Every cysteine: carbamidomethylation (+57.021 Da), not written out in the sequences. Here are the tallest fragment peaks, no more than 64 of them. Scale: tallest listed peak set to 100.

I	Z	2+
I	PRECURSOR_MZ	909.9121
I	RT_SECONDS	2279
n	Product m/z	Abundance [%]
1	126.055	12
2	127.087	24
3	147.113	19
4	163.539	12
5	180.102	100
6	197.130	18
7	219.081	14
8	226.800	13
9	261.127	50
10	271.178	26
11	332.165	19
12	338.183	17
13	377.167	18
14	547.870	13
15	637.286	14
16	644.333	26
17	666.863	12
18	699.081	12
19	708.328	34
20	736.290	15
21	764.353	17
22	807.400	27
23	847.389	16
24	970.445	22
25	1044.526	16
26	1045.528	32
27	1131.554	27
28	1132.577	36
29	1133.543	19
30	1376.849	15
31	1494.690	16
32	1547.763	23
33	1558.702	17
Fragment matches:
- 147.113: y1 +K
- 377.167: y3 +DD
- 637.286: y5 +M[+15.9949]I
- 708.328: y6 +A
- 807.400: y7 +V
- 970.445: y8 +Y
- 1558.702: y14
- 261.127: b2 +IM[+15.9949]
- 332.165: b3 +A
- 736.290: b7
- 1494.690: y14-CH4SO
- 197.130: b2-CH4SO
Possible identities:
  IM[+15.9949]ASDSDLYVAM[+15.9949]IDDK, 99%
Modified residues: oxidation on M2 and oxidation on M12; Precursor mass error: +1.8 ppm; Explained intensity: 36%; Backbone bonds with an ion: 9 of 15; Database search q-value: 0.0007; Order not fixed by the main ion series: I1-M2, S4-D7, M12-I13

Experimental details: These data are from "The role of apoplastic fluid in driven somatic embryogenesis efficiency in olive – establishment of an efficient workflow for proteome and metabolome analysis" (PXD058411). The sample under study is from Olea europaea subsp. europaea. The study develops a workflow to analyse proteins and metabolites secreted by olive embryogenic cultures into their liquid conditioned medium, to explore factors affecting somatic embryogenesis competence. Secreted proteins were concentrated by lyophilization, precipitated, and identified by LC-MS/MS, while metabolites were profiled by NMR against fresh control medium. Conditioned medium centrifuged, filtered (0.45/0.22 µm), lyophilized, TCA/acetone precipitated (or loaded directly), S-Trap trypsin digestion, C18 StageTip cleanup; nanoLC on 50 cm C18, 90 min gradient, Orbitrap Exploris 240 positive DDA top20 HCD. Sample details: strain: cultivar Galega vulgar, embryogenic line; material: conditioned culture medium (secretome). Cleaved with trypsin. Acquired on Orbitrap Exploris 240.